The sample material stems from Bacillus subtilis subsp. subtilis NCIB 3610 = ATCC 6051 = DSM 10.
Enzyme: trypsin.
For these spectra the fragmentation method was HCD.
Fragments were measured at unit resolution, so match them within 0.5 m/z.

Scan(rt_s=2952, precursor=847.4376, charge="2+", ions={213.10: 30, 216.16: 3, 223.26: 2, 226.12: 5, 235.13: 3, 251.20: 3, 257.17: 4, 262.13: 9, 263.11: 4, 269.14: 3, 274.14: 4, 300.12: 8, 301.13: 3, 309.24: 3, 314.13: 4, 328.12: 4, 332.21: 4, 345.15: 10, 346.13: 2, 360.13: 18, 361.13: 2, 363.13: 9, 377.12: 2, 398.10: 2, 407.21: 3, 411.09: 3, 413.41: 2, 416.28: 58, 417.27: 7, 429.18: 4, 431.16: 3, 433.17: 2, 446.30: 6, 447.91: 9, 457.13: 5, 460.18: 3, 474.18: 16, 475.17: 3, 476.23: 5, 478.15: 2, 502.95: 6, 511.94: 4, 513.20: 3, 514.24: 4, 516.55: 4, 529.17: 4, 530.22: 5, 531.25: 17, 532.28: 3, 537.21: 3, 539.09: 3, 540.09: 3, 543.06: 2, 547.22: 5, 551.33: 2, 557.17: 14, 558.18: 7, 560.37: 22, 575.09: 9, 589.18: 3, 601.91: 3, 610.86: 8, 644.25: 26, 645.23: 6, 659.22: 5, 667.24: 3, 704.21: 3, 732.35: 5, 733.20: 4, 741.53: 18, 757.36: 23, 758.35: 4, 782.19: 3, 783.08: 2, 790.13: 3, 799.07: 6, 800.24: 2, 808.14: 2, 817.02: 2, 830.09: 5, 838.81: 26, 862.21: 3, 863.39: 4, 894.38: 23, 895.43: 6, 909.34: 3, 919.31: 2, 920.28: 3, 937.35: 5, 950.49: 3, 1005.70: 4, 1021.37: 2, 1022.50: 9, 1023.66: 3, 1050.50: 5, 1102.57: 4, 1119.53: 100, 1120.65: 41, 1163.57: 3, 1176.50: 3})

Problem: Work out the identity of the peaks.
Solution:
1119.53  y10
416.28  y4
1120.65  y10 isotope
213.10  b2
644.25  y6
757.36  y7
894.38  y8
560.37  y10++
360.13  b3
741.53  y13++
531.25  y5
474.18  b4
557.17  b5-H2O
345.15  y3
447.91  y8++
1022.50  y9
575.09  b5
417.27  y4 isotope
645.23  y6 isotope
895.43  y8 isotope
937.35  b8
457.13  b4-NH3
547.22  a5
1050.50  b9
758.35  y7 isotope
1102.57  y10-NH3
274.14  y2
514.24  y5-NH3
328.12  y3-NH3
1023.66  y9 isotope
532.28  y5 isotope
475.17  b4 isotope
513.20  y5-H2O
1163.57  b10
920.28  b8-NH3
782.19  b7-H2O
361.13  b3 isotope
919.31  b8-H2O

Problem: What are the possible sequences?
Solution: PDFNTPQHIIDAAVR (0.99)